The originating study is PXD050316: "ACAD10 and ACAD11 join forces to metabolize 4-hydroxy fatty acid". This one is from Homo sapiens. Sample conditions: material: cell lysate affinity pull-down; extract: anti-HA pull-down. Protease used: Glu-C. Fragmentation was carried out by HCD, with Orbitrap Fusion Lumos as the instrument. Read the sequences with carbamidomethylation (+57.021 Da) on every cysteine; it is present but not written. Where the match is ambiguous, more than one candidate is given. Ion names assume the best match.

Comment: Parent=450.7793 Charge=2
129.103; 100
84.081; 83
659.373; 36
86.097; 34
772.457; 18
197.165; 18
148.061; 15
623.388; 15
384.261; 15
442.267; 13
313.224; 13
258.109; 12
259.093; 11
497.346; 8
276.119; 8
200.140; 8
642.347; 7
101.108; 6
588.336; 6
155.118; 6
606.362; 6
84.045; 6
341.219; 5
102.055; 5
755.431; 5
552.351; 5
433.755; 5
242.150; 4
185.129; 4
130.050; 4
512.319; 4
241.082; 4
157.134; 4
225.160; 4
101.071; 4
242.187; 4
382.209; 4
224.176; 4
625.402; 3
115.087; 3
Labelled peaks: 84.05 is imm(E-H2O), 84.08 is imm(K-NH3), 86.10 is imm(L/I), 101.07 is imm(Q), 101.11 is a1+, 102.06 is imm(E), 130.05 is y1-H2O+, 148.06 is y1+, 224.18 is b2-H2O+, 225.16 is b2-NH3+, 242.19 is b2+, 258.11 is y2-H2O+, 259.09 is y2-NH3+, 276.12 is y2+, 313.22 is b3+, 384.26 is int(IAKA), 442.27 is precursor-NH3++, 588.34 is y5+, 642.35 is y6-NH3+, 659.37 is y6+, 755.43 is y7-NH3+, 772.46 is y7+
Possible identities:
  KIAKALQE [99%]
Modifications: none
Error: +0.0 ppm
Explained intensity: 60%
Cleavages seen: 5 of 7
Species: Homo sapiens
Neutral mass: 899.544 Da
Residues whose order the peaks leave open: K4-L6